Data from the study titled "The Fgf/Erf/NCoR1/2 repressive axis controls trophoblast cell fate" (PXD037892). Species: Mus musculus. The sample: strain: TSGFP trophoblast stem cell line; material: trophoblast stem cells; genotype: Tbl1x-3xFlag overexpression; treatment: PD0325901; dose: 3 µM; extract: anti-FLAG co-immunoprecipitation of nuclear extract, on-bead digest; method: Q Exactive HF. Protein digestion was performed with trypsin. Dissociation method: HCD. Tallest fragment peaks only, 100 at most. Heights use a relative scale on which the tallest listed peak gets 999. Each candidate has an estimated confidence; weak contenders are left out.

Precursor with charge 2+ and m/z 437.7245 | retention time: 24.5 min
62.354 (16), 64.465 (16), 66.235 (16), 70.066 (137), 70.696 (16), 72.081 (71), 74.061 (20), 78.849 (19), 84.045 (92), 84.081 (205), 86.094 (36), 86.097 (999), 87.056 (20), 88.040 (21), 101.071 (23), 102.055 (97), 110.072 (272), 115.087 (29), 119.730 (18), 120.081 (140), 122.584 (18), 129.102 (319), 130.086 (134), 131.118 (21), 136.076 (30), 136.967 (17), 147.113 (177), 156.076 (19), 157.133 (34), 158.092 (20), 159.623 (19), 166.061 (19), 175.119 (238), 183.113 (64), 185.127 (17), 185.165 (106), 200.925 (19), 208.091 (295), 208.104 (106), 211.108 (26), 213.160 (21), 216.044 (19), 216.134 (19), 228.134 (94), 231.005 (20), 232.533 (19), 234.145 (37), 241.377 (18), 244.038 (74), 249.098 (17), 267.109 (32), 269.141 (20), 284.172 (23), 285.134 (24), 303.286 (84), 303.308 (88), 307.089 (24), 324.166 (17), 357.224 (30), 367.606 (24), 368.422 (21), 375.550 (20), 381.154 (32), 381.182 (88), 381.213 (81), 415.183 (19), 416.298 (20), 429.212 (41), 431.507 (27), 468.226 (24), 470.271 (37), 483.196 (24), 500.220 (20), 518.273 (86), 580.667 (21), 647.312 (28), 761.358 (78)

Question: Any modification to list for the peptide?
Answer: No modification to report.

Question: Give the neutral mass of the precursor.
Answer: The value is 873.434 Da, the product of (m/z − 1.00728) and 2.

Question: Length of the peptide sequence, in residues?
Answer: 7 amino acid residues.

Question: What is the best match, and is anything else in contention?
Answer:
- LNEHFSK | near certain

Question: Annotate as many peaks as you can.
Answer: 84.045 [immonium E-H2O], 84.081 [immonium K-NH3], 86.097 [immonium L/I], 87.056 [immonium N], 102.055 [immonium E], 110.072 [immonium H], 120.081 [immonium F], 129.102 [y1-H2O], 130.086 [y1-NH3], 147.113 [y1], 211.108 [b2-NH3], 216.134 [y2-H2O], 228.134 [b2], 234.145 [y2], 249.098 [internal EH-H2O], 267.109 [internal EH], 285.134 [internal HF], 381.154 [internal NEH], 381.182 [y6^2], 381.213 [y3], 429.212 [prec-NH3^2], 518.273 [y4], 647.312 [y5], 761.358 [y6]

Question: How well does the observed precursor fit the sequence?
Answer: The error is 0.0 ppm relative to the theoretical m/z of 437.7245.

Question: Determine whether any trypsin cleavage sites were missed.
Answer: Count: 0.

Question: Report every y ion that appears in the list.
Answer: y1, y2, y3, y4, y5 and y6.

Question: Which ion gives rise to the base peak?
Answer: Peak at m/z 86.097, assigned immonium L/I: the immonium ion of leucine or isoleucine.